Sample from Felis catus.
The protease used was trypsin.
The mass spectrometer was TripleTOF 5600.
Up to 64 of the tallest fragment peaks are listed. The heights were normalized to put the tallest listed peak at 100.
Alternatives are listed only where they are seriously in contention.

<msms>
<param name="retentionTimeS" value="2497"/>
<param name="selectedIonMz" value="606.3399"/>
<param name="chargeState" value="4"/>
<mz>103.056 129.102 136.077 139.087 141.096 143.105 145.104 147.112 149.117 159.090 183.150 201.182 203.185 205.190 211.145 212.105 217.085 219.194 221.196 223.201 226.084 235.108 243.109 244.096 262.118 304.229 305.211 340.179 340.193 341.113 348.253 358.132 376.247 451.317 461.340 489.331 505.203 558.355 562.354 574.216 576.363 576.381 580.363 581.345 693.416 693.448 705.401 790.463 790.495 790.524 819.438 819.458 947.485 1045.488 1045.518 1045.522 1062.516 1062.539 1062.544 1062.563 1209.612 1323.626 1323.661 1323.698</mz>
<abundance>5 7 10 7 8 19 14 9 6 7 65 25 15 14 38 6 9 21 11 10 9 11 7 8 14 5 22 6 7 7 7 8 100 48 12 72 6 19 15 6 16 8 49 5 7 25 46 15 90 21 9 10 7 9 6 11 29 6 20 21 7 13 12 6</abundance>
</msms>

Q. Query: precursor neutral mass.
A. First m/z − 1.00728, then × 4: 2421.330 Da.

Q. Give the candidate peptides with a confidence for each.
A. [iTRAQ8plex]-ALSENQDFNPLVPLEK[iTRAQ8plex] - very high, 99%

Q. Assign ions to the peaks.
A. y(1) 451.317, y(2) 580.363, y(3) 693.448, y(4) 790.495, b(1) 376.247, b(2) 489.331, b(3) 576.363, b(4) 705.401, b(5) 819.458, b(7) 1062.539, b(8) 1209.612, b(9) 1323.661, y(2)-H2O 562.354, b(3)-H2O 558.355, b(7)-NH3 1045.518, a(1) 348.253, a(2) 461.340, internal PL-CO 183.150, internal PL 211.145, internal NP 212.105, internal NQ 243.109, internal FN 262.118, internal NQDF 505.203, cleaved tag 305.211

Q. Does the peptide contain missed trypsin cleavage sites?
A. No missed sites.

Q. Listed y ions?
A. y1, y2, y3 and y4.